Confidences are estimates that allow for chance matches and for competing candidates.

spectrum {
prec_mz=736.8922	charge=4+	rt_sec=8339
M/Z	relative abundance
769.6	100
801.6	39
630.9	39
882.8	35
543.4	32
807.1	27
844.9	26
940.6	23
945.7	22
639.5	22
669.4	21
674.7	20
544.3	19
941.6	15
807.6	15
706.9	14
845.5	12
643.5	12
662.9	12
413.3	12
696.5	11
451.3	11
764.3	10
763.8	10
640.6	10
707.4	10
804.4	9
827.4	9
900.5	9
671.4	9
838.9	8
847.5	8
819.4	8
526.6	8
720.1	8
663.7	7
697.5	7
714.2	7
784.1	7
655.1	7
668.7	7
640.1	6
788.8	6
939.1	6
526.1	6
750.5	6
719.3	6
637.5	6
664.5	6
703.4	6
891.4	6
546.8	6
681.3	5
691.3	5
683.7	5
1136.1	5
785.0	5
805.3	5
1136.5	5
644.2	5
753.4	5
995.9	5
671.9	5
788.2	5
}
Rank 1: DLAILLGMLDPVEK(tmtpro)DDNNMPVTAR (prob. 99%)
Mods: a TMTpro tag on K14; Monoisotopic mass: 2943.5370 Da; Explained intensity: 47%; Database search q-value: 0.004; Protein match: Peroxiredoxin-6 (Prdx6, O08709); Order not fixed by the main ion series: D1-A3, P11-V12, E13-N18, P20-R24
Labelled peaks:
  769.6 y18+++
  630.9 y14+++
  882.8 y21+++
  543.4 y5
  844.9 y20+++
  940.6 b9
  945.7 y14++
  639.5 b6
  669.4 y15+++
  941.6 b9 isotope
  706.9 y16+++
  413.3 b4
  696.5 b7
  847.5 y12++
  1136.1 b18++

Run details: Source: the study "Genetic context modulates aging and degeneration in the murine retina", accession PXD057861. Sample origin: Mus musculus. Recorded for this sample: material: retina; mixed conditions: nine mouse strains at 4, 12 and 18 months, both sexes, plus pooled carrier channel. The peptides come from proteins digested with trypsin. Peptides were fragmented with CID and the spectra were recorded on Orbitrap Eclipse. Expect fragment mass errors of up to 0.5 m/z.